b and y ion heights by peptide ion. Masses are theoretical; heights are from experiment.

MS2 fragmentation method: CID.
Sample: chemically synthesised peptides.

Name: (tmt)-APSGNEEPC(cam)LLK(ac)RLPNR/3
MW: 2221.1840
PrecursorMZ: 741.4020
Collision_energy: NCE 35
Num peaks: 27
301.207 9 b1
386.215 4 y3
485.292 3 b3
499.299 5 y4
526.340 1 y8²⁺
542.314 2 b4
606.356 1 y9²⁺
655.400 72 y5
656.357 7 b5
719.403 100 y11²⁺
783.925 3 y12²⁺
784.403 2 b12²⁺
785.399 15 b6
840.946 2 y13²⁺
862.454 10 b13²⁺
869.457 5 y14²⁺
912.973 8 y15²⁺
914.442 36 b7
918.996 9 b14²⁺
938.589 2 y7
961.499 81 y16²⁺
967.522 1 b15²⁺
1024.543 19 b16²⁺
1171.525 1 b9
1284.609 1 b10
1308.757 2 y10
1397.693 1 b11

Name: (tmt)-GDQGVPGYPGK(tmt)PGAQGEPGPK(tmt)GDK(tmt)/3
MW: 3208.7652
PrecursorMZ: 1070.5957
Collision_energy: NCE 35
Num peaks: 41
376.276 19 y1
402.219 19 b2
530.277 12 b3
548.324 5 y3
587.299 16 b4
671.890 5 y9²⁺
686.367 40 b5
735.919 7 y10²⁺
757.922 23 b11²⁺
771.438 2 y11²⁺
799.949 2 y12²⁺
806.448 2 b12²⁺
840.441 7 b7
848.475 23 y13²⁺
870.478 9 b14²⁺
934.507 14 b15²⁺
963.018 16 b16²⁺
1002.635 12 y5
1003.505 28 b8
1027.104 23 y14²⁺
1027.539 65 b17²⁺
1055.615 5 y15²⁺
1100.557 2 b9
1104.576 35 b19²⁺
1156.709 35 y7
1157.579 16 b10
1185.673 7 y17²⁺
1214.184 5 y18²⁺
1262.710 100 y19²⁺
1285.752 2 y8
1312.244 5 y20²⁺
1331.731 7 b21²⁺
1340.755 7 y21²⁺
1342.773 7 y9
1360.242 5 b22²⁺
1404.784 19 y22²⁺
1417.756 28 b23²⁺
1470.832 2 y10
1514.837 12 b11
1541.869 5 y11
1695.943 23 y13

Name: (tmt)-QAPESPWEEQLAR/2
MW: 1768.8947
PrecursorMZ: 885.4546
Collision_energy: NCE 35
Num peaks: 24
358.229 45 b1
359.240 4 y3
429.266 52 b2
487.299 14 y4
514.762 7 y8²⁺
526.319 3 b3
616.341 21 y5
655.361 30 b4
671.325 2 y11²⁺
742.393 27 b5
745.384 8 y6
839.446 3 b6
931.463 2 y7
1025.525 6 b7
1028.516 26 y8
1115.548 39 y9
1154.568 17 b8
1244.591 4 y10
1283.611 16 b9
1341.643 100 y11
1411.669 4 b10
1412.680 42 y12
1524.753 6 b11
1595.790 15 b12

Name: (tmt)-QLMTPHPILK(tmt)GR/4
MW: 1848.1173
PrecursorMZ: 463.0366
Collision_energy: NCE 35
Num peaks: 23
175.119 3 y1
272.527 1 y5³⁺
304.878 6 y6³⁺
350.564 4 y7³⁺
351.745 9 y4²⁺
358.229 3 b1
382.915 13 y8³⁺
408.287 2 y5²⁺
416.598 3 y9³⁺
456.813 100 y6²⁺
469.260 1 b6²⁺
471.313 7 b2
497.973 3 y11³⁺
525.343 11 y7²⁺
540.002 7 b10³⁺
559.009 6 b11³⁺
573.869 15 y8²⁺
574.328 12 b8²⁺
602.353 6 b3
624.393 6 y9²⁺
630.870 2 b9²⁺
689.913 2 y10²⁺
703.401 11 b4

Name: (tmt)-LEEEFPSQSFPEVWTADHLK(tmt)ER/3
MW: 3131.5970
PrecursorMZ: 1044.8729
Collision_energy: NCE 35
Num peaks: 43
343.254 7 b1
456.285 67 y5²⁺
472.297 17 b2
513.798 2 y6²⁺
549.317 5 y7²⁺
599.841 7 y8²⁺
601.339 26 b3
661.419 10 y3
692.880 7 y9²⁺
730.382 60 b4
742.415 21 y10²⁺
774.503 14 y4
806.936 5 y11²⁺
855.462 62 y12²⁺
877.450 100 b5
911.562 62 y5
928.996 21 y13²⁺
972.512 19 y14²⁺
974.503 12 b6
1026.589 55 y6
1061.535 10 b7
1080.058 7 y16²⁺
1097.626 19 y7
1128.584 67 y17²⁺
1180.058 7 b18²⁺
1189.594 17 b8
1198.674 26 y8
1202.118 21 y18²⁺
1236.600 5 b19²⁺
1266.640 19 y19²⁺
1276.626 19 b9
1331.161 10 y20²⁺
1384.753 38 y9
1395.682 17 y21²⁺
1415.229 7 b20²⁺
1423.694 33 b10
1479.750 31 b21²⁺
1483.822 10 y10
1612.865 5 y11
1649.790 10 b12
1709.917 26 y12
1748.858 2 b13
1934.937 7 b14

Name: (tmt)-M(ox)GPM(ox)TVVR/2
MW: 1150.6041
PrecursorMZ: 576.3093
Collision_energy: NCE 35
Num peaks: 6
175.119 17 y1
377.206 33 b1
531.280 100 b3
775.413 33 y7
878.431 33 b6
977.500 67 b7

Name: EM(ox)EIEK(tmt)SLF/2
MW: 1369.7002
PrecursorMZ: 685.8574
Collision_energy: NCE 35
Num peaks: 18
277.085 3 b2
279.170 2 y2
366.202 1 y3
406.128 1 b3
483.297 2 y6²⁺
503.260 6 b6²⁺
519.212 3 b4
546.776 44 b7²⁺
547.818 1 y7²⁺
603.318 100 b8²⁺
621.336 6 y8²⁺
648.255 3 b5
723.460 6 y4
852.503 8 y5
965.587 1 y6
1005.512 4 b6
1092.544 3 b7
1094.630 2 y7

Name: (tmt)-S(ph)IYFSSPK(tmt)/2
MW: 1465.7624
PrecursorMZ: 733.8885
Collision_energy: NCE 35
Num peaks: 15
376.276 28 y1
397.169 23 b1
473.328 100 y2
510.253 2 b2
535.808 1 y7²⁺
560.361 34 y3
647.393 55 y4
673.316 28 b3
794.461 41 y5
820.384 37 b4
907.416 6 b5
957.524 59 y6
994.448 4 b6
1070.608 40 y7
1091.501 5 b7

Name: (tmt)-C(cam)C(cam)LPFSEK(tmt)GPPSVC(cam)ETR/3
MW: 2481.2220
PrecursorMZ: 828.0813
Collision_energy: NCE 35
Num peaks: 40
276.167 26 y2
376.174 12 y6²⁺
390.201 14 b1
405.209 3 y3
424.700 1 y7²⁺
473.227 6 y8²⁺
550.232 34 b2
565.240 10 y4
663.316 48 b3
664.308 31 y5
680.366 79 y10²⁺
740.888 44 b8²⁺
744.888 9 y11²⁺
751.340 13 y6
760.368 8 b4
769.399 75 b9²⁺
788.404 32 y12²⁺
817.925 6 b10²⁺
848.393 12 y7
861.938 10 y13²⁺
866.452 5 b11²⁺
907.437 14 b5
909.968 15 b12²⁺
910.464 100 y14²⁺
945.446 47 y8
959.502 9 b13²⁺
967.006 5 y15²⁺
994.469 15 b6
1002.467 42 y9
1039.517 18 b14²⁺
1047.021 26 y16²⁺
1104.039 88 b15²⁺
1123.511 25 b7
1154.562 46 b16²⁺
1359.725 3 y10
1480.769 4 b8
1488.768 1 y11
1537.791 4 b9
1575.800 2 y12
1819.921 1 y14

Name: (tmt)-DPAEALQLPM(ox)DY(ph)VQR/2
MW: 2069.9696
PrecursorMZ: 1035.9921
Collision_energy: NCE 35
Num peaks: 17
345.197 8 b1
513.287 2 b3
642.330 5 b4
645.276 5 y4
713.367 4 b5
760.303 1 y5
826.451 6 b6
907.338 1 y6
954.509 21 b7
1004.391 100 y7
1067.593 17 b8
1117.475 5 y8
1164.646 2 b9
1358.617 2 y10
1426.708 3 b11
1429.655 3 y11
1726.787 7 y14

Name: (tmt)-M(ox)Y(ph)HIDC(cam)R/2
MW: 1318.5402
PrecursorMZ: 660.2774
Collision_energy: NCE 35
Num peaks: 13
335.150 100 y2
377.206 3 b1
450.177 15 y3
493.206 3 b5²⁺
563.261 6 y4
573.222 5 b6²⁺
620.235 28 b2
700.320 4 y5
757.294 5 b3
870.378 9 b4
943.349 4 y6
985.405 71 b5
1145.436 4 b6

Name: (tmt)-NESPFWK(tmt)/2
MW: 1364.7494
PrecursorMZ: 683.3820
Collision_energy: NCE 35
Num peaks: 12
344.213 25 b1
376.276 33 y1
473.256 82 b2
560.288 74 b3
562.355 34 y2
657.341 1 b4
709.423 9 y3
804.409 23 b5
806.476 100 y4
893.508 85 y5
990.488 24 b6
1022.551 18 y6

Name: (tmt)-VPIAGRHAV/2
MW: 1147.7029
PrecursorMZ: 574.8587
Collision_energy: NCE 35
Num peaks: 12
326.182 3 y3
329.239 49 b1
410.743 2 y8²⁺
412.271 6 b6²⁺
480.801 4 b7²⁺
482.283 3 y4
516.319 14 b8²⁺
539.305 4 y5
610.342 4 y6
723.426 1 y7
820.479 100 y8
823.535 6 b6